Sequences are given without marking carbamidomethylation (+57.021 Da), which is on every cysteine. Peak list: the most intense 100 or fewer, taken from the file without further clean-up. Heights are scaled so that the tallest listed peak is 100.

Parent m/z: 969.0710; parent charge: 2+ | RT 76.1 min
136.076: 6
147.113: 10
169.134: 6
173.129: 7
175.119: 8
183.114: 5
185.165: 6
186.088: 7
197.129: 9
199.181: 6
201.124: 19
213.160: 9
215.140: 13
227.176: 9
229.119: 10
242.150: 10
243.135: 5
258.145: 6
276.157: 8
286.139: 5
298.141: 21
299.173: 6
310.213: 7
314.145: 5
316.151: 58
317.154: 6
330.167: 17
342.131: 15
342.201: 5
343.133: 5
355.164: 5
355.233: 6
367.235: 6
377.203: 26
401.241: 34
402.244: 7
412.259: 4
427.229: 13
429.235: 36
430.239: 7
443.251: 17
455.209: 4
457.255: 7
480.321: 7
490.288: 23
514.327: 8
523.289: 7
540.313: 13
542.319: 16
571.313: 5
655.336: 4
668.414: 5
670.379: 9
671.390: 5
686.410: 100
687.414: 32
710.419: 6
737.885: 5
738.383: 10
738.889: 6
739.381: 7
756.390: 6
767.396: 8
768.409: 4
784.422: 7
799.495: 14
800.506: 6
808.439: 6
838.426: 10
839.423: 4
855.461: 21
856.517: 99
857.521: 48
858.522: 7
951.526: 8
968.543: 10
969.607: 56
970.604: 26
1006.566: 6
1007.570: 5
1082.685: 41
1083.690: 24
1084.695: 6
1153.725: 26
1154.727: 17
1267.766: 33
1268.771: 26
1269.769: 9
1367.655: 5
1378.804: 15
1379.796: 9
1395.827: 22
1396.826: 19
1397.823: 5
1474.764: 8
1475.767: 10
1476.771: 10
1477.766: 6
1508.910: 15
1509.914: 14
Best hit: VTDILQNALIGLPVLTEK (secure)
Molecular formula: C88H153N21O27
Precursor mass error: +1.5 ppm
Matched intensity: 80%
Bond coverage: 14 of 17
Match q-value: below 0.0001
Protein match: Uncharacterized protein (GPY51_18350, A0A6L9JN01)
Measured neutral mass: 1936.127 Da
Residues whose order the peaks leave open: V1-T2, P13-V14
What each peak is: 147.11 y1, 276.16 y2, 377.20 y3, 490.29 y4, 686.41 y6, 799.50 y7, 856.52 y8, 1082.69 y10, 1153.73 y11, 1267.77 y12, 1395.83 y13, 1508.91 y14, 201.12 b2, 316.15 b3, 429.24 b4, 542.32 b5, 670.38 b6, 784.42 b7, 855.46 b8, 258.15 y2-18, 1378.80 y13-17, 183.11 b2-18, 298.14 b3-18, 767.40 b7-17, 838.43 b8-17, 173.13 a2, 401.24 a4, 514.33 a5, 169.13 int(PV-28), 185.17 int(VL-28), 186.09 int(NA), 197.13 int(PV), 199.18 int(IL-28), 213.16 int(VL), 215.14 int(LT), 227.18 int(IL), 229.12 int(DI), 242.15 int(LQ), 299.17 int(NAL), 310.21 int(LPV), 314.15 int(QNA), 330.17 int(TDI), 342.20 int(DIL), 355.23 int(ILQ), 367.24 int(GLPV), 412.26 int(NALI), 427.23 int(LQNA), 443.25 int(TDIL), 540.31 int(PVLTE), 317.15 b3 M+1, 402.24 a4 M+1, 430.24 b4 M+1, 671.39 b6 M+1, 687.41 y6 M+1, 768.41 b7-17 M+1, 800.51 y7 M+1, 839.42 b8-17 M+1, 857.52 y8 M+1, 858.52 y8 M+2, 1083.69 y10 M+1, 1084.70 y10 M+2, 1154.73 y11 M+1, 1268.77 y12 M+1, 1269.77 y12 M+2, 1379.80 y13-17 M+1, 1396.83 y13 M+1, 1397.82 y13 M+2, 1509.91 y14 M+1

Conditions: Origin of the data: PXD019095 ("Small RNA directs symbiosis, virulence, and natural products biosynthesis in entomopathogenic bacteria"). Species sampled: Photorhabdus laumondii. Digest: trypsin. The instrument used was Q Exactive.